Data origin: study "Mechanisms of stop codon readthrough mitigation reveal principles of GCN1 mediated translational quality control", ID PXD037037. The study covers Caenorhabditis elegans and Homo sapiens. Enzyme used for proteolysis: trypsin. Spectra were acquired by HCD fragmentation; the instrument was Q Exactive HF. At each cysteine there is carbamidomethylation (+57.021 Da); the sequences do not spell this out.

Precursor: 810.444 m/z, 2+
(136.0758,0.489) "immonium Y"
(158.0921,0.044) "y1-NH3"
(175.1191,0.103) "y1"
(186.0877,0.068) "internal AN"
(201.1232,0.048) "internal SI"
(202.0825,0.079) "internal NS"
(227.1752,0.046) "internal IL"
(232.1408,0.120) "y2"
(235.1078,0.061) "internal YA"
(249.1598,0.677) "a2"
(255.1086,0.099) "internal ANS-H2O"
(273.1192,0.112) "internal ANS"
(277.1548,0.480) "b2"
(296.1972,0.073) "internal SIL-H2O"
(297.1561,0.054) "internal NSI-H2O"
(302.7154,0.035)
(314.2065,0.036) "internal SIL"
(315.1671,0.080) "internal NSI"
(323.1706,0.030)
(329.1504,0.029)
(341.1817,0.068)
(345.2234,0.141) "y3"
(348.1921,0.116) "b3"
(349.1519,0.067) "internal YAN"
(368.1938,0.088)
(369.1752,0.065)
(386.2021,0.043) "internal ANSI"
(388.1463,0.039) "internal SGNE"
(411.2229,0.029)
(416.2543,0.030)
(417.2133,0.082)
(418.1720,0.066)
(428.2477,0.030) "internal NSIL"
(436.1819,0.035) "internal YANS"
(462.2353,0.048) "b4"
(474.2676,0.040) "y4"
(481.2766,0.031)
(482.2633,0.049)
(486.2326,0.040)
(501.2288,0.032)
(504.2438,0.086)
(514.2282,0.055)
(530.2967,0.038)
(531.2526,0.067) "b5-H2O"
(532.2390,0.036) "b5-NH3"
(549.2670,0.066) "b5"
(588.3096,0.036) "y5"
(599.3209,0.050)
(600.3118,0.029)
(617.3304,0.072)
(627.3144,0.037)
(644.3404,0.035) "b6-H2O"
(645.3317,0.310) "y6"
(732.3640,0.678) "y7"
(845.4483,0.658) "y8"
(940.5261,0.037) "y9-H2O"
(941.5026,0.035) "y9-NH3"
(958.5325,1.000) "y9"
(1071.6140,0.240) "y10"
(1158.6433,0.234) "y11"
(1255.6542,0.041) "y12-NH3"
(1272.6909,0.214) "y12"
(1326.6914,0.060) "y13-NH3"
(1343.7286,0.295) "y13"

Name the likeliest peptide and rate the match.
LYANSILLSGNEIGR
How sure: very strong

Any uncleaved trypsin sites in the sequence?
None.

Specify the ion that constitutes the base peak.
The peak at m/z 958.5325 is the ion y9, which here means the last 9 residues (LLSGNEIGR), charge 1+.

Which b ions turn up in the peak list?
b2, b3, b4 and b5.

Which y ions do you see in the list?
y1, y2, y3, y4, y5, y6, y7, y8, y9, y10, y11, y12 and y13.